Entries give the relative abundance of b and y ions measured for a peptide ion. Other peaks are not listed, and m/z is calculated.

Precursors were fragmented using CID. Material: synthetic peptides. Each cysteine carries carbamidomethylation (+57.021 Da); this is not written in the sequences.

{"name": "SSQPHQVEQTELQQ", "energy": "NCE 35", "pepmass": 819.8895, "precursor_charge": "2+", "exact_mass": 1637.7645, "mzs": [275.135,388.219,447.209,517.262,537.242,561.762,618.309,620.302,626.284,665.300,668.828,682.826,732.857,746.855,764.369,776.374,875.411,893.411,974.479,1021.470,1102.537,1122.517,1251.560,1336.649,1364.644,1492.703], "intensities": [3,7,2,4,4,5,8,1,7,8,15,12,8,100,11,10,6,9,3,11,2,12,20,6,24,7], "label": ["y2","y3","b8 2+","y4","b5","b10 2+","y5","y10 2+","b11 2+","b6","y11 2+","b12 2+","y12 2+","b13 2+","b7","y13 2+","y7","b8","y8","b9","y9","b10","b11","y11","b12","b13"]}

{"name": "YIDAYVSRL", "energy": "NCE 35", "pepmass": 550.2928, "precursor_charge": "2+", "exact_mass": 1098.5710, "mzs": [277.155,288.203,375.235,392.182,463.219,468.761,474.303,484.745,626.282,637.367,708.404,725.350,812.383,823.431,936.515,968.484], "intensities": [28,7,26,17,18,1,41,100,18,41,15,13,4,100,2,14], "label": ["b2","y2","y3","b3","b4","y8 2+","y4","b8 2+","b5","y5","y6","b6","b7","y7","y8","b8"]}

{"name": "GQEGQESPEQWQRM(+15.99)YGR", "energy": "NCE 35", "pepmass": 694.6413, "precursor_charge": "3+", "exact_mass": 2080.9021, "mzs": [315.130,372.151,500.210,506.743,570.772,629.253,635.293,683.820,716.285,727.336,791.857,813.337,855.886,884.397,948.918], "intensities": [4,1,2,2,4,4,2,24,2,48,44,1,16,69,100], "label": ["b3","b4","b5","y7 2+","y8 2+","b6","y9 2+","y10 2+","b7","y11 2+","y12 2+","b8","y13 2+","y14 2+","y15 2+"]}